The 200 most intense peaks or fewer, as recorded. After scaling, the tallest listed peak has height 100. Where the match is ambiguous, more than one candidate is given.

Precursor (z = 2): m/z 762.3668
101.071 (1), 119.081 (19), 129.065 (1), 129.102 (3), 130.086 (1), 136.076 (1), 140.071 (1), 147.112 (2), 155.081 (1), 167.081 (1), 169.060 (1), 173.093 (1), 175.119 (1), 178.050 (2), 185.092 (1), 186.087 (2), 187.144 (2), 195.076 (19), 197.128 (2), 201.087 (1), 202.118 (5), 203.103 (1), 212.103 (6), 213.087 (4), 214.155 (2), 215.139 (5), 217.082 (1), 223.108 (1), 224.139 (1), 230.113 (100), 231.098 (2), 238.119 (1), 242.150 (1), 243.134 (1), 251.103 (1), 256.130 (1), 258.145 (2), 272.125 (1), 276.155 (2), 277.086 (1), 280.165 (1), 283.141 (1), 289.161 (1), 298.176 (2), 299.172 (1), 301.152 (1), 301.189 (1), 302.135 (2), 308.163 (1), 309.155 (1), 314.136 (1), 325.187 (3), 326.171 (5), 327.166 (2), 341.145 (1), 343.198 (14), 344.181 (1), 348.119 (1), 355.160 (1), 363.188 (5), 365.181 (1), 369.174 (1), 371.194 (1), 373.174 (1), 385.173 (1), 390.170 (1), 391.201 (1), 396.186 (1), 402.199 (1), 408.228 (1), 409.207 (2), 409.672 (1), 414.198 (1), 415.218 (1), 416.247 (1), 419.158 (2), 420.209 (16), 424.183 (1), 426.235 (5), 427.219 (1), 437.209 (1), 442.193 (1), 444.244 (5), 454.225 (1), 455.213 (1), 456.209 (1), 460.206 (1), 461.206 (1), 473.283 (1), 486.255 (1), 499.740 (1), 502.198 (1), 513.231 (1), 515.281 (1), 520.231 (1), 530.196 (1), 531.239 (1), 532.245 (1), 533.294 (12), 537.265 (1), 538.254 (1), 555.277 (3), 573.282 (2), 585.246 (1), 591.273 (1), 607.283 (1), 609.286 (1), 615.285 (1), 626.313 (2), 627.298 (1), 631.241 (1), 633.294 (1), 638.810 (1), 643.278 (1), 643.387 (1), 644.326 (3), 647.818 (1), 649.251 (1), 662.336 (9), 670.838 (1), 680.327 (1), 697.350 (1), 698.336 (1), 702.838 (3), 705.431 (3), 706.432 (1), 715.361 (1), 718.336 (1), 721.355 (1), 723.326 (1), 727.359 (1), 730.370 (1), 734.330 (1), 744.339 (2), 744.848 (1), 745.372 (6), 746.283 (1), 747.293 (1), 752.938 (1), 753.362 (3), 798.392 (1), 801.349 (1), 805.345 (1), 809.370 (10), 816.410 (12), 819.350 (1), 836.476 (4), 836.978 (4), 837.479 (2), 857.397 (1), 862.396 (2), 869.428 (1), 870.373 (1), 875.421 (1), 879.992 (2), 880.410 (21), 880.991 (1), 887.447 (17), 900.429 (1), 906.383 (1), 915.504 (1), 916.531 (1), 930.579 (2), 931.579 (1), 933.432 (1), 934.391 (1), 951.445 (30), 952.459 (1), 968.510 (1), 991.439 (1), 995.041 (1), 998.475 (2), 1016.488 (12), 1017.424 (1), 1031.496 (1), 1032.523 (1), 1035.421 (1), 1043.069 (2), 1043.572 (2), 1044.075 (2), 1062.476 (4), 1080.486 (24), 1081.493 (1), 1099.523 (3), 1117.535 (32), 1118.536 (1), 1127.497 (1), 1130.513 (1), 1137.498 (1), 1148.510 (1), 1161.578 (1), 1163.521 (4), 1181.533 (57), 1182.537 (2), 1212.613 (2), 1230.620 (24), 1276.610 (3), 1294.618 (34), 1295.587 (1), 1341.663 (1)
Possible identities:
1) TQITEAAM[Oxidation]ELGSEK (confident)
Backbone bonds with an ion: 12 of 13 | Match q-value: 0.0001 | Stretches of unproven order: T1-Q2
Identified fragments: 230.113 b2 | 1181.533 y11 | 1294.618 y12 | 1117.535 y11-CH4SO | 951.445 y9 | 1080.486 y10 | 1230.620 y12-CH4SO | 880.410 y8 | 887.447 y9-CH4SO | 420.209 y4 | 343.198 b3 | 816.410 y8-CH4SO | 533.294 y5 | 1016.488 y10-CH4SO | 809.370 y7 | 662.336 y6 | 212.103 b2-H2O | 745.372 y7-CH4SO | 444.244 b4 | 363.188 y3 | 426.235 b4-H2O | 215.139 int(IT) | 326.171 b3-NH3 | 202.118 a2 | 1062.476 y10-H2O | 1163.521 y11-H2O | 213.087 b2-NH3 | 753.362 p-H2O++ | 1276.610 y12-H2O | 644.326 b6 | 325.187 b3-H2O | 555.277 b5-H2O | 702.838 y13-H2O++ | 129.102 y1-H2O | 147.112 y1 | 302.135 int(TEA) | 197.128 int(IT-H2O) | 862.396 b8 | 231.098 int(TE) | 276.155 y2 | 214.155 int(QI-CO) | 187.144 int(IT-CO) | 626.313 b6-H2O | 1182.537 y11 isotope | 573.282 b5 | 258.145 y2-H2O | 419.158 int(EAAM[Oxidation]) | 638.810 y12-H2O++ | 591.273 y11++ | 402.199 y4-H2O | 933.432 y9-H2O | 373.174 int(TEAA) | 698.336 b7-NH3 | 427.219 b4-NH3 | 415.218 int(ITEA) | 203.103 int(TE-CO) | 277.086 int(M[Oxidation]E) | 101.071 imm. Q | 1081.493 y10 isotope | 697.350 b7-H2O | 715.361 b7 | 242.150 int(QI) | 647.818 y12++ | 130.086 y1-NH3 | 344.181 int(ITE) | 515.281 y5-H2O | 991.439 b9 | 1118.536 y11-CH4SO isotope | 272.125 int(EAA) | 201.087 int(EA) | 390.170 int(M[Oxidation]EL) | 173.093 int(EA-CO) | 461.206 int(AM[Oxidation]EL) | 217.082 int(SE) | 627.298 b6-NH3 | 396.186 y7-H2O++ | 243.134 int(EL) | 730.370 p-CH4SO++
Further peaks fit a co-eluting peptide: SYLENQM[Oxidation]AVALGGR/2 at m/z 762.88, with 175.119 y1 | 251.103 b2 | 289.161 y3 | 473.283 y5 | 643.387 y7 | 1032.523 y10

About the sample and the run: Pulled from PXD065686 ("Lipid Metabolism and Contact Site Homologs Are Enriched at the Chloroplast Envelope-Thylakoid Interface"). The origin of the sample is Lathyrus oleraceus. The peptides result from digestion with trypsin. Mass spectrometer: Orbitrap Eclipse.